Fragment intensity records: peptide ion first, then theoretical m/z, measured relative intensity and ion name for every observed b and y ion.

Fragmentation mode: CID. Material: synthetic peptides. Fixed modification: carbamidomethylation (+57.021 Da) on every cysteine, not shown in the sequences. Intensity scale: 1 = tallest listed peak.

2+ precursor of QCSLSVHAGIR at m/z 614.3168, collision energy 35
175.12/0.08 "y(1)"
277.16/0.09 "y(5)^2"
288.20/0.11 "y(2)"
289.10/0.15 "b(2)"
345.22/0.35 "y(3)"
370.21/0.09 "y(7)^2"
376.13/0.08 "b(3)"
406.69/0.06 "b(7)^2"
416.26/0.52 "y(4)"
442.21/0.45 "b(8)^2"
470.27/0.21 "y(9)^2"
470.72/0.19 "b(9)^2"
489.21/0.20 "b(4)"
550.29/0.37 "y(10)^2"
553.32/1.00 "y(5)"
576.24/0.10 "b(5)"
652.39/0.35 "y(6)"
675.31/0.62 "b(6)"
739.42/0.65 "y(7)"
812.37/0.18 "b(7)"
852.51/0.17 "y(8)"
883.41/0.10 "b(8)"
939.54/0.75 "y(9)"
940.43/0.23 "b(9)"
1053.51/0.15 "b(10)"
1099.57/0.11 "y(10)"

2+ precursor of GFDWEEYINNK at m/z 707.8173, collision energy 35
205.10/0.03 "b(2)"
261.16/0.11 "y(2)"
320.12/0.18 "b(3)"
326.18/0.01 "y(5)^2"
375.20/0.83 "y(3)"
455.22/0.01 "y(7)^2"
488.28/0.56 "y(4)"
506.20/0.20 "b(4)"
548.26/0.12 "y(8)^2"
605.77/0.27 "y(9)^2"
635.25/0.42 "b(5)"
651.35/0.71 "y(5)"
679.31/0.05 "y(10)^2"
764.29/0.41 "b(6)"
780.39/0.92 "y(6)"
909.43/1.00 "y(7)"
927.35/0.45 "b(7)"
1040.44/0.86 "b(8)"
1095.51/0.37 "y(8)"
1154.48/0.14 "b(9)"
1210.54/0.32 "y(9)"
1268.52/0.07 "b(10)"

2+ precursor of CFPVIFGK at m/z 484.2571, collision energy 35
147.11/0.01 "y(1)"
204.13/0.01 "y(2)"
282.18/0.01 "y(5)^2"
308.11/0.27 "b(2)"
330.71/0.07 "y(6)^2"
351.20/0.05 "y(3)"
404.24/0.01 "y(7)^2"
405.16/0.01 "b(3)"
464.29/0.03 "y(4)"
504.23/0.01 "b(4)"
563.36/0.02 "y(5)"
617.31/0.02 "b(5)"
660.41/1.00 "y(6)"
764.38/0.01 "b(6)"
807.48/0.01 "y(7)"
821.40/0.01 "b(7)"